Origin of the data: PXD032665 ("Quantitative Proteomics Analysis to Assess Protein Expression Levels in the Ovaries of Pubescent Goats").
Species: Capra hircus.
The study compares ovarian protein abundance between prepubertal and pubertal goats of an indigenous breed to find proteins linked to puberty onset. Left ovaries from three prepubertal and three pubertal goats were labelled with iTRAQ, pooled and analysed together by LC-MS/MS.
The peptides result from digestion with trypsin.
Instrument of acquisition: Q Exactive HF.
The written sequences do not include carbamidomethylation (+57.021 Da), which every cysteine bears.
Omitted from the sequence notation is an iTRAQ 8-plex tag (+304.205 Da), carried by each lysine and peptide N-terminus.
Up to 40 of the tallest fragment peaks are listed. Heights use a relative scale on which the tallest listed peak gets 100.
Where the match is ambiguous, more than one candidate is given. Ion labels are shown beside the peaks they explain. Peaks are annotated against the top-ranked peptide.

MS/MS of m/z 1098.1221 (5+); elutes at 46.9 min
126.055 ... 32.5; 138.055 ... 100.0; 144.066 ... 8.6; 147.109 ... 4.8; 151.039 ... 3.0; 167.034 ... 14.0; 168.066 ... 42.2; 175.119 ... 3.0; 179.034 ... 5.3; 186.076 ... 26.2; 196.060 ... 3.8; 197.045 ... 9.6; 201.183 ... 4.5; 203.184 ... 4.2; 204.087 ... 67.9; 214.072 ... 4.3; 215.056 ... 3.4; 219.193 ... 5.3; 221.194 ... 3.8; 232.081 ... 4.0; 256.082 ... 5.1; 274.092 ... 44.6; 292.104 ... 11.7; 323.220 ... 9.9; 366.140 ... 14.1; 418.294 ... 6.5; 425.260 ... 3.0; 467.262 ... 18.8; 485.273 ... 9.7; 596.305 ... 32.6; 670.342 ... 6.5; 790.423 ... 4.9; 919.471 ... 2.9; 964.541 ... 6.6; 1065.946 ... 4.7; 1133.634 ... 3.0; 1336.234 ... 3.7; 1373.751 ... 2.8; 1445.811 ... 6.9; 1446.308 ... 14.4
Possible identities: no peptide assigned
Neutral mass: 5485.574 Da